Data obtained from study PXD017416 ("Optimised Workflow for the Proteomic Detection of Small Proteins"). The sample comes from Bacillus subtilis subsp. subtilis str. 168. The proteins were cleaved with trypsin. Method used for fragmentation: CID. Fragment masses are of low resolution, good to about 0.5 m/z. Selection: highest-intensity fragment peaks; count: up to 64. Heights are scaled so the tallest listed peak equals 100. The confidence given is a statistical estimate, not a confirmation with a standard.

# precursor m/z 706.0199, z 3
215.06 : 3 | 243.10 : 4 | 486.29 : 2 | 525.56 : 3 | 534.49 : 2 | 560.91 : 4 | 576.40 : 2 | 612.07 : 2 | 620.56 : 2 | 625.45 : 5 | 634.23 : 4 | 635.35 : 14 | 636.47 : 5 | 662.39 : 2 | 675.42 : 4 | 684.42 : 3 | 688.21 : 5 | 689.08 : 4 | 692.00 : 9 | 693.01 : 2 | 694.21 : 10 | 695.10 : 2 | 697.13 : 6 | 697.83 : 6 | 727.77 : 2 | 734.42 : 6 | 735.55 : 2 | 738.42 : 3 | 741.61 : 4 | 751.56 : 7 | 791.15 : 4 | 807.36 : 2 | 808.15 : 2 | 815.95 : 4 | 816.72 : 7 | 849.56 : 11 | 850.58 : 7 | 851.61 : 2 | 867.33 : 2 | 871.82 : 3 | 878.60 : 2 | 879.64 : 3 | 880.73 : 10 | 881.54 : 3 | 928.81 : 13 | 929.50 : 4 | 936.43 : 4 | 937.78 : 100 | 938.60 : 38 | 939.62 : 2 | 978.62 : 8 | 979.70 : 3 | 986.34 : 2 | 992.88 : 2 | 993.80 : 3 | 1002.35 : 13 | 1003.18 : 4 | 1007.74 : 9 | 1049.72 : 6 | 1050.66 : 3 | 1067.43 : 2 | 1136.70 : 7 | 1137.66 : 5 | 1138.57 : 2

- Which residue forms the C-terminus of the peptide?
  Lysine (K).

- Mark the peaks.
  635.35 [y5]; 734.42 [y6 +V]; 849.56 [y7 +D]; 978.62 [y8 +E]; 1049.72 [y9 +A]; 1136.70 [y10 +S]; 694.21 [y12²⁺ +HL]; 751.56 [y13²⁺ +D]; 815.95 [y14²⁺ +E]; 880.73 [y15²⁺ +E]; 937.78 [y16²⁺ +N]; 1002.35 [y17²⁺ +E]; 243.10 [b2 +LE]; 486.29 [b4 +NE]; 867.33 [b7 +EDH]; 1067.43 [b9 +LS]; 534.49 [b9²⁺]; 692.00 [b12²⁺ +AED]; 741.61 [b13²⁺ +V]; 879.64 [b15²⁺ +YL]; 928.81 [y16-H2O²⁺ or y16-NH3²⁺]; 636.47 [y5 13C]; 735.55 [y6 13C]; 850.58 [y7 13C]; 979.70 [y8 13C]; 1050.66 [y9 13C]; 1137.66 [y10 13C]

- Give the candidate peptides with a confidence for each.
  LENEEDHLSAEDVYLLVK
How sure: 0.99

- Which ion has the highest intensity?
  The identity of the m/z 937.78 peak is y16²⁺: the last 16 residues (NEEDHLSAEDVYLLVK), charge 2+.

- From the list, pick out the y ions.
  y5, y6, y7, y8, y9, y10, y12, y13, y14, y15, y16 and y17.

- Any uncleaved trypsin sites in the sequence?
  None present.

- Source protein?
  Ferric uptake regulation protein (fur, P54574), residues 31 to 48.